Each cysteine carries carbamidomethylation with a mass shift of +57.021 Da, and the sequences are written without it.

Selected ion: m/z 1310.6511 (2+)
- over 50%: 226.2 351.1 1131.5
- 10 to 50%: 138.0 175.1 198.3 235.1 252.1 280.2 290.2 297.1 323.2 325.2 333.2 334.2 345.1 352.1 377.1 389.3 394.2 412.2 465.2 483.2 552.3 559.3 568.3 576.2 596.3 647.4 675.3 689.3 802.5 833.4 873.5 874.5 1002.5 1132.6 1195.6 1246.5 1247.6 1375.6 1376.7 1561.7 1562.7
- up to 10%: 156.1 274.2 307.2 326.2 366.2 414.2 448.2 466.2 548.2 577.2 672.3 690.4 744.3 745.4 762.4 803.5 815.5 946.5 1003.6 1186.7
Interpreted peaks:
* 175.1 = y1 +R
* 389.3 = y3 +LT
* 552.3 = y4 +Y
* 689.3 = y5 +H
* 802.5 = y6 +L
* 873.5 = y7 +A
* 1002.5 = y8 +E
* 1131.5 = y9 +E
* 1246.5 = y10 +D
* 1375.6 = y11 +E
* 1561.7 = y13 +GE
* 351.1 = b3 +VNH
* 448.2 = b4 +P
* 576.2 = b5 +Q
* 675.3 = b6 +V
* 762.4 = b7 +S
* 833.4 = b8 +A
* 946.5 = b9 +L
* 672.3 = y5-NH3
* 333.2 = b3-H2O
* 559.3 = b5-NH3
* 744.3 = b7-H2O
* 745.4 = b7-NH3
* 815.5 = b8-H2O
* 323.2 = a3
* 548.2 = a5
* 647.4 = a6
* 352.1 = b3 13C
* 577.2 = b5 13C
* 690.4 = y5 13C
* 803.5 = y6 13C
* 874.5 = y7 13C
* 1003.6 = y8 13C
* 1132.6 = y9 13C
* 1247.6 = y10 13C
* 1376.7 = y11 13C
* 1562.7 = y13 13C
Plausible peptides: {"VNHPQVSALLGEEDEEALHYLTR": "firm, 99%"}
Modified residues: none; Elemental formula: C114H178N32O39; Theoretical neutral mass: 2619.2929 Da; Cleavages seen: 18 of 22; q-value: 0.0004; Residues whose order the peaks leave open: V1-H3, G11-E12, L21-T22

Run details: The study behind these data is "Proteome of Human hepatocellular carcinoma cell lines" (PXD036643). Sampled organism(s): Homo sapiens. Sample details: run type: fraction series; strain: HCCLM3; material: cultured cells; health: hepatocellular carcinoma; medium: DMEM with 10% fetal bovine serum; extract: whole-cell lysate tryptic peptides, high-pH reversed-phase fractionated; fraction: 4. Protein cleavage by trypsin. Precursors were fragmented using HCD; instrument: Q Exactive HF. Fragments were measured at unit resolution, so match them within 0.5 m/z.